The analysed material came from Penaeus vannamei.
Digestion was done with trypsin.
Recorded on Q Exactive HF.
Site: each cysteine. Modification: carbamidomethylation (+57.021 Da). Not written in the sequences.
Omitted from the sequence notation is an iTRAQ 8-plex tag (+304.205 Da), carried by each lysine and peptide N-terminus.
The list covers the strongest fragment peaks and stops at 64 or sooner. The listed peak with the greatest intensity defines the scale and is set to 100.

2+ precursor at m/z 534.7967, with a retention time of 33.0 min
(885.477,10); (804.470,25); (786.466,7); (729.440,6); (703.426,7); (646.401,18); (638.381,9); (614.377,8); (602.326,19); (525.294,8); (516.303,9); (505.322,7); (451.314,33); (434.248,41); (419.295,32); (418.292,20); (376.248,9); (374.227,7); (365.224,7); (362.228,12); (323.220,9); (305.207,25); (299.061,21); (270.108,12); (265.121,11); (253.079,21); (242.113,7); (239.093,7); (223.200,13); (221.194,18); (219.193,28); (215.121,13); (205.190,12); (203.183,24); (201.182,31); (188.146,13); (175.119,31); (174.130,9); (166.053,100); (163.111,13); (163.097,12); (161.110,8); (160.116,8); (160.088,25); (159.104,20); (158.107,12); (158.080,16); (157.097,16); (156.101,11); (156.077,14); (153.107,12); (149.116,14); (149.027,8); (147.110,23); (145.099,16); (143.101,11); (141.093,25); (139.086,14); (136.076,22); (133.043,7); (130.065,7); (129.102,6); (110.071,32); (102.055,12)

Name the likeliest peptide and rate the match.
{"EVITGVM[Oxidation]": "very high"}

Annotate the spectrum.
102.055 [immonium E] | 166.053 [y1] | 265.121 [y2] | 434.248 [b1] | 505.322 [a2] | 646.401 [b3] | 729.440 [b4-H2O] | 786.466 [b5-H2O] | 804.470 [b5]

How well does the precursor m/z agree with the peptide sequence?
A theoretical m/z of 534.7993 puts the error at -4.8 ppm.

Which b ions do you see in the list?
b1, b3 and b5.

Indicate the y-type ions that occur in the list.
y1 and y2.

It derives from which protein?
Uncharacterized protein (C7M84_007383, A0A3R7QPS5), residues 348 to 354.